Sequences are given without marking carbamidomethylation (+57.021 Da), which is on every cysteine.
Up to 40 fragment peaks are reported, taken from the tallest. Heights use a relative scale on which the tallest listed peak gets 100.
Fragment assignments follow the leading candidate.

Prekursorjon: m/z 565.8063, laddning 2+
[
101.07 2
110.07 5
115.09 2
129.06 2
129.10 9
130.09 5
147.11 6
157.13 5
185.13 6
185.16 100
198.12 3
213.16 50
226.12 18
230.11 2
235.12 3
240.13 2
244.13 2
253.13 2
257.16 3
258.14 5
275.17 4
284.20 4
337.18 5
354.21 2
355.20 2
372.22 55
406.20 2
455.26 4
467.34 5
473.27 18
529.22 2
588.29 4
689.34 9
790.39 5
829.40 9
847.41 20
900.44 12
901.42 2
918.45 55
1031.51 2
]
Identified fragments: 147.11 is y1 +K, 275.17 is y2 +Q, 372.22 is y3 +P, 473.27 is y4 +T, 588.29 is y5 +D, 689.34 is y6 +T, 790.39 is y7 +T, 847.41 is y8 +G, 918.45 is y9 +A, 213.16 is b2 +VL, 284.20 is b3 +A, 129.10 is y1-H2O, 130.09 is y1-NH3, 257.16 is y2-H2O, 258.14 is y2-NH3, 354.21 is y3-H2O, 355.20 is y3-NH3, 455.26 is y4-H2O, 829.40 is y8-H2O, 900.44 is y9-H2O, 901.42 is y9-NH3, 185.16 is a2, 129.06 is int AG, 157.13 is int LA-CO, 185.13 is int LA, 198.12 is int PQ-CO, 226.12 is int PQ, 230.11 is int AGT, 101.07 is imm Q
Peptide call: VLAGTTDTPQK, probability 99%
Modifications: none
Molecular formula: C48H83N13O18
Precursor mass error: +0.1 ppm
Intensity explained: 93%
Bond coverage: 9 of 10
Stretches of unproven order: V1-L2

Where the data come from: Organism of origin: Saccharomycopsis capsularis. Conditions of this sample: strain: NRRL Y-17639; genotype: wild type; material: cells; medium: YPD agar; time: vegetative growth, 3 days. Proteins were proteolysed with trypsin. Recorded on Q Exactive. Where isotope peaks gave a fragment's charge, it was converted to its singly charged m/z.